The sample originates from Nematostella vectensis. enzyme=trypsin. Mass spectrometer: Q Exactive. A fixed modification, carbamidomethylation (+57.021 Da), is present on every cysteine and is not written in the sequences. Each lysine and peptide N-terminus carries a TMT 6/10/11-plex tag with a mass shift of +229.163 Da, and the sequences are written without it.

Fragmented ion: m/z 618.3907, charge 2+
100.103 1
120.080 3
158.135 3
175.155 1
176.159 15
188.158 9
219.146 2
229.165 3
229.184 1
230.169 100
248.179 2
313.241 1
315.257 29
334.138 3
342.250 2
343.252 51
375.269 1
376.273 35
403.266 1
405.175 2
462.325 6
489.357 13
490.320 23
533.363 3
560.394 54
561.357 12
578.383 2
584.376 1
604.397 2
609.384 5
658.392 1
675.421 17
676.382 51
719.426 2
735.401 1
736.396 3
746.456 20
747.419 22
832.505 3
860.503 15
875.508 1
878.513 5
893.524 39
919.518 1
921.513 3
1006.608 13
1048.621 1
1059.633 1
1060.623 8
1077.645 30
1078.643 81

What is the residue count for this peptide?
The peptide has 7 residues.

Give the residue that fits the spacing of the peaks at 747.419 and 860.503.
The peaks are 113.084 apart, matching leucine or isoleucine (L/I) with residue mass 113.084.

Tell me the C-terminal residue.
Lysine, written K.

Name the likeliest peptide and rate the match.
LFADALK
Assignment confidence: confident, 99%

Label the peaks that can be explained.
120.080 (immonium F), 230.169 (cleaved tag), 315.257 (a1), 334.138 (FAD internal), 343.252 (b1), 376.273 (y1), 405.175 (FADA internal), 462.325 (a2), 489.357 (y2), 490.320 (b2), 533.363 (a3), 560.394 (y3), 561.357 (b3), 609.384 (prec-18^2), 658.392 (y4-17), 675.421 (y4), 676.382 (b4), 719.426 (a5), 746.456 (y5), 747.419 (b5), 832.505 (a6), 860.503 (b6), 875.508 (y6-18), 893.524 (y6)

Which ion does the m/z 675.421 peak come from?
At m/z 675.421: y4, corresponding to the last 4 residues (DALK), charge 1+.

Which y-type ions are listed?
y1, y2, y3, y4, y5 and y6.

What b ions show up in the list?
b1, b2, b3, b4, b5 and b6.

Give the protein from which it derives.
Tropomodulin (NEMVEDRAFT_v1g102755, A7S397), residues 239 to 245.